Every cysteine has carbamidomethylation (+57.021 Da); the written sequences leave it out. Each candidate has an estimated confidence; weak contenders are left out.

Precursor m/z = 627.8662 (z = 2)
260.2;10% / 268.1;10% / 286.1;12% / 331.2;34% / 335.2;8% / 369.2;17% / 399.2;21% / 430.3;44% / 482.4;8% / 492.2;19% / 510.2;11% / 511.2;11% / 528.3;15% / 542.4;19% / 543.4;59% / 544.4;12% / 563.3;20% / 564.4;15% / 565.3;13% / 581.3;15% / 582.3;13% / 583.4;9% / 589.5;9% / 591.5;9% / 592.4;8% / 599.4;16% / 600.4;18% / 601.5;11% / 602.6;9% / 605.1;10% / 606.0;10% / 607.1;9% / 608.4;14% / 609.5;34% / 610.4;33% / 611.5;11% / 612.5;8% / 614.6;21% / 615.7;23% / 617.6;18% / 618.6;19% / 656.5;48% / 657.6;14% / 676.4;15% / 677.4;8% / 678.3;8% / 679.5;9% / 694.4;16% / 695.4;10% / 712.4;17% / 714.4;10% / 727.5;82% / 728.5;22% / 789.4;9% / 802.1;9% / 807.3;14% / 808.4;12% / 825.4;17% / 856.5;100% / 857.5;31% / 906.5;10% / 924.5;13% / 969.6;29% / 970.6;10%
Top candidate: [Acetyl]-ENLEALLVALK
Chance of being right: 0.75
Competing matches: none of these (0.25)
Neutral mass: 1253.718 Da
Annotated peaks: 260.2 y2, 268.1 b2-18, 286.1 b2, 331.2 y3, 399.2 b3, 430.3 y4, 510.2 b4-18, 528.3 b4, 542.4 y10(2+), 543.4 y5, 544.4 y5 13C, 599.4 b5, 656.5 y6, 657.6 y6 13C, 694.4 b6-18, 712.4 b6, 727.5 y7, 728.5 y7 13C, 825.4 b7, 856.5 y8, 857.5 y8 13C, 906.5 b8-18, 924.5 b8, 969.6 y9, 970.6 y9 13C

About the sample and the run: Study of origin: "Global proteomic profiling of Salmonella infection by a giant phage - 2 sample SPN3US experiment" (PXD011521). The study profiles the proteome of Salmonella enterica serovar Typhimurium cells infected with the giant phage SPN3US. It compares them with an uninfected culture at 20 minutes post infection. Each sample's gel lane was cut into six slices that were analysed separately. Proteins were subjected to digestion with trypsin. The instrument used was LTQ Orbitrap Velos. Fragments were measured at unit resolution, so match them within 0.5 m/z.